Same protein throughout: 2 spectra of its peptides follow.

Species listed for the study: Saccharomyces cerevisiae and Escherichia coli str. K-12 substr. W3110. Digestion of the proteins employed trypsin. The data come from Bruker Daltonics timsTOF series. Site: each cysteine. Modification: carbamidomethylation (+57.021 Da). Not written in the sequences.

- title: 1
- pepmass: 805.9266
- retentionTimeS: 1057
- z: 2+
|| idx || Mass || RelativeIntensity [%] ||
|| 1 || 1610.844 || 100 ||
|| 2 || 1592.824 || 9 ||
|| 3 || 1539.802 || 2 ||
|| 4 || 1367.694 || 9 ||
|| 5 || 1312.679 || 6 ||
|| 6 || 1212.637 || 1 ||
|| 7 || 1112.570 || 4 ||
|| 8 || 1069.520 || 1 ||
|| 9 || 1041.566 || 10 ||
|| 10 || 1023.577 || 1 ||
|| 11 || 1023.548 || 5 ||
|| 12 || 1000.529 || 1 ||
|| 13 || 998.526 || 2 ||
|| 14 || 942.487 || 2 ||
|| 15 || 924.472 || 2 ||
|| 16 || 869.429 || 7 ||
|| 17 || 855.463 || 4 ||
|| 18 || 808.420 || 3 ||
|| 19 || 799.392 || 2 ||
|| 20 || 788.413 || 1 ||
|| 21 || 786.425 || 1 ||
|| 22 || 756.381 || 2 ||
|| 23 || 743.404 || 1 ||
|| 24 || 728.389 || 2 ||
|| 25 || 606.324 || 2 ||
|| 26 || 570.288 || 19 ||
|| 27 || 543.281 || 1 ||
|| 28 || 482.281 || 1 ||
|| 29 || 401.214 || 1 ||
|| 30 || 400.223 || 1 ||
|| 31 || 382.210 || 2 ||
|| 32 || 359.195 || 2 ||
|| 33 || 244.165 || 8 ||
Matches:
- ANITVNKNSVPNDPK [99%]
Fragment annotation: 244.165 -> y2; 359.195 -> y3; 382.210 -> b4-H2O; 400.223 -> b4; 570.288 -> y5; 606.324 -> y11(2+); 756.381 -> y7; 855.463 -> b8; 924.472 -> b9-H2O; 942.487 -> b9; 998.526 -> y9; 1023.548 -> b10-H2O; 1041.566 -> b10; 1112.570 -> y10; 1312.679 -> y12; 1367.694 -> b13; 1539.802 -> y14; 1610.844 -> precursor

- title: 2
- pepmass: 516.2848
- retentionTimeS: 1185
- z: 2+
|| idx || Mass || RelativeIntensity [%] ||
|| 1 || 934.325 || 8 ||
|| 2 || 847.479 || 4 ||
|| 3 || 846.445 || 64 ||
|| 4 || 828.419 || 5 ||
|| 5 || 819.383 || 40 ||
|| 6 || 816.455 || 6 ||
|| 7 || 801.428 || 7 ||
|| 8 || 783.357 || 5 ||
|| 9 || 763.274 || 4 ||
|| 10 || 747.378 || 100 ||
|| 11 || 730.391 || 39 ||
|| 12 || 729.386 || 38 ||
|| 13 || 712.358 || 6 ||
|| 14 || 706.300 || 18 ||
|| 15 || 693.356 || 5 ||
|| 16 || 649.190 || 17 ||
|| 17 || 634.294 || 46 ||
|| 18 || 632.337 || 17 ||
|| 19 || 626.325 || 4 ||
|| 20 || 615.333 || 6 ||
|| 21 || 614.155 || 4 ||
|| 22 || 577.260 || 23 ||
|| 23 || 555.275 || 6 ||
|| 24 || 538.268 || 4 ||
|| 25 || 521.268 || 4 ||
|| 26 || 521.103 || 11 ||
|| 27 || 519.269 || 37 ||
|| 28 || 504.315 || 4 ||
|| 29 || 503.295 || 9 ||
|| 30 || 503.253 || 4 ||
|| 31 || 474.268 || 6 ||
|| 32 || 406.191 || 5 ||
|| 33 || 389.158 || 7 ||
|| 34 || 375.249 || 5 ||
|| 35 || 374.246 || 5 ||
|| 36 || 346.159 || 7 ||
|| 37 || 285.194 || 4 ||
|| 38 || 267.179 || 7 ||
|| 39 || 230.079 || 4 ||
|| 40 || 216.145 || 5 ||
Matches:
- GKVLDICAR [99%]
Fragment annotation: 267.179 -> b3-H2O; 285.194 -> b3; 389.158 -> y3-NH3; 519.269 -> y4; 634.294 -> y5; 747.378 -> y6; 846.445 -> y7

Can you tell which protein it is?
Serine hydroxymethyltransferase (glyA, Q8XA55, Escherichia coli).

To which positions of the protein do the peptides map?
ANITVNKNSVPNDPK (340-354), GKVLDICAR (404-412).

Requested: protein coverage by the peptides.
24 of the 417 residues, or 6%.